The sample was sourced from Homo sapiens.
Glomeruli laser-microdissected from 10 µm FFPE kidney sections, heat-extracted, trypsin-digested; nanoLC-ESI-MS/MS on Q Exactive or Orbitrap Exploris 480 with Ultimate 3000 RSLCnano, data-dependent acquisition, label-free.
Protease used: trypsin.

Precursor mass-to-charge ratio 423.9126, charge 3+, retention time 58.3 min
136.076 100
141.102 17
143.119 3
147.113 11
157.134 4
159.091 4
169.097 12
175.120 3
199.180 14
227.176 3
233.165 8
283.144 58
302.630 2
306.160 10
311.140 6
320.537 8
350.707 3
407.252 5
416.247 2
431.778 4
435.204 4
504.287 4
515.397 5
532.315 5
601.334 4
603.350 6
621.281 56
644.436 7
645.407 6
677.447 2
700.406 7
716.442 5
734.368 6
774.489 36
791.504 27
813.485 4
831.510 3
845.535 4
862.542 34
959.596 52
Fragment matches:
mz,ion
147.113,y1
515.397,y4
644.436,y5
791.504,y6
862.542,y7
431.778,y7^2
959.596,y8
320.537,y8^3
311.140,b2
283.144,a2
141.102,internal PA-CO
169.097,internal PA
504.287,internal AFEK(me2)
532.315,internal FEK(me2)V
601.334,internal PAFEK(me2)
700.406,internal PAFEK(me2)V
136.076,imm(Y)
Leading candidate: YFPAFEK(me2)VLK
Assignment confidence: 0.85
Competing matches: none found
PTMs: dimethylation on K7 | Calculated monoisotopic mass: 1268.7169 Da | Error: -0.7 ppm | Cleavages seen: 6 of 9 | Neutral mass: 1268.716 Da